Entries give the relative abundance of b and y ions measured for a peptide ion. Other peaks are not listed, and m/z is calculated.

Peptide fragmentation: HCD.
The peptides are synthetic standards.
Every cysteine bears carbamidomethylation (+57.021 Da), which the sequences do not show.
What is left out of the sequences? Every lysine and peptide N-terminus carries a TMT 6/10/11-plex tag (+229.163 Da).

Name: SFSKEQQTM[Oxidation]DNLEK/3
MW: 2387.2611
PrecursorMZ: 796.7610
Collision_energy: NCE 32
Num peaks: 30
317.202 23 b(1)
376.276 70 y(1)
454.784 14 b(4)++
464.271 14 b(2)
505.318 65 y(2)
519.305 53 b(5)++
551.303 5 b(3)
583.335 60 b(6)++
618.402 26 y(3)
647.364 86 b(7)++
697.888 60 b(8)++
732.445 100 y(4)
771.405 19 b(9)++
828.919 60 b(10)++
847.472 40 y(5)
885.940 21 b(11)++
908.561 5 b(4)
919.490 5 y(11)++
942.482 16 b(12)++
963.006 9 y(12)++
994.508 9 y(6)
1007.004 21 b(13)++
1036.540 9 y(13)++
1037.603 12 b(5)
1095.555 14 y(7)
1165.662 9 b(6)
1223.614 2 y(8)
1293.720 7 b(7)
1351.672 2 y(9)
1394.768 2 b(8)

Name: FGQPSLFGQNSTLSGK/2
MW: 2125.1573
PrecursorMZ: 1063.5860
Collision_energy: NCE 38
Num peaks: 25
376.276 26 y(1)
377.239 38 b(1)
433.297 43 y(2)
434.260 50 b(2)
520.329 55 y(3)
562.319 100 b(3)
633.413 21 y(4)
659.371 3 b(4)
734.461 14 y(5)
746.403 24 b(5)
782.930 1 y(13)++
821.493 14 y(6)
859.488 17 b(6)
935.536 12 y(7)
1006.556 11 b(7)
1063.577 39 b(8)
1120.616 17 y(9)
1191.636 4 b(9)
1267.684 10 y(10)
1305.679 3 b(10)
1380.768 3 y(11)
1392.711 2 b(11)
1467.800 1 y(12)
1493.759 1 b(12)
1564.853 5 y(13)

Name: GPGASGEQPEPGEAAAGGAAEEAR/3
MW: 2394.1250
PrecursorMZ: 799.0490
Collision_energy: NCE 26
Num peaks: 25
175.119 3 y(1)
246.156 5 y(2)
287.192 1 b(1)
375.199 2 y(3)
504.241 5 y(4)
512.303 11 b(4)
575.278 7 y(5)
599.335 10 b(5)
628.797 85 y(14)++
646.315 5 y(6)
656.357 10 b(6)
703.337 14 y(7)
741.845 30 y(16)++
760.358 45 y(8)
785.399 22 b(7)
831.396 27 y(9)
902.433 25 y(10)
913.458 100 b(8)
973.470 23 y(11)
1102.512 4 y(12)
1139.553 83 b(10)
1159.534 5 y(13)
1256.587 56 y(14)
1422.670 2 b(13)
1482.682 12 y(16)

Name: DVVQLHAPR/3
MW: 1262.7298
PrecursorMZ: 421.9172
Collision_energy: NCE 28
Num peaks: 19
175.119 11 y(1)
240.638 62 y(4)++
272.172 31 y(2)
297.180 11 y(5)++
343.209 69 y(3)
345.197 13 b(1)
361.209 4 y(6)++
410.743 2 y(7)++
444.266 69 b(2)
460.277 2 y(8)++
461.271 11 b(6)++
480.268 100 y(4)
496.790 4 b(7)++
543.334 80 b(3)
593.352 36 y(5)
671.393 67 b(4)
721.410 13 y(6)
784.477 29 b(5)
820.479 2 y(7)

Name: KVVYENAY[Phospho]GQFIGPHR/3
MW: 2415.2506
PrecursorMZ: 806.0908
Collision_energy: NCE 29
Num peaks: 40
175.119 41 y(1)
294.218 15 b(1)++
312.178 3 y(2)
343.752 38 b(2)++
393.286 100 b(3)++
409.231 25 y(3)
456.246 3 y(8)++
466.252 84 y(4)
474.818 55 b(4)++
539.339 94 b(5)++
577.761 5 y(9)++
579.336 26 y(5)
587.428 7 b(1)
596.361 92 b(6)++
613.279 8 y(10)++
631.879 71 b(7)++
670.301 9 y(11)++
686.497 6 b(2)
726.405 21 y(6)
734.822 3 y(12)++
753.394 45 b(8)++
781.905 17 b(9)++
785.565 10 b(3)
816.354 4 y(13)++
845.934 38 b(10)++
854.463 5 y(7)
911.485 28 y(8)
919.468 22 b(11)++
948.628 5 b(4)
976.010 13 b(12)++
1004.521 5 b(13)++
1077.671 6 b(5)
1121.577 11 b(15)++
1154.514 11 y(9)
1191.714 3 b(6)
1225.551 7 y(10)
1262.751 2 b(7)
1339.594 6 y(11)
1468.637 1 y(12)
1631.700 1 y(13)

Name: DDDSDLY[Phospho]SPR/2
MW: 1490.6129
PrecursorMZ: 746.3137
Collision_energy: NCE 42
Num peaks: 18
175.119 38 y(1)
272.172 48 y(2)
345.197 28 b(1)
359.204 16 y(3)
460.224 37 b(2)
575.251 51 b(3)
602.233 8 y(4)
662.283 9 b(4)
715.317 57 y(5)
777.310 100 b(5)
830.344 5 y(6)
890.394 30 b(6)
917.376 24 y(7)
1032.403 11 y(8)
1133.424 5 b(7)
1147.430 8 y(9)
1220.456 2 b(8)
1317.509 4 b(9)

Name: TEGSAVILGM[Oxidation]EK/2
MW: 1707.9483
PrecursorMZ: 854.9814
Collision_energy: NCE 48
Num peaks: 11
331.218 55 b(1)
376.276 44 y(1)
460.260 47 b(2)
505.318 16 y(2)
517.282 34 b(3)
604.314 85 b(4)
675.351 100 b(5)
774.419 50 b(6)
887.504 12 b(7)
1000.588 3 b(8)
1057.609 2 b(9)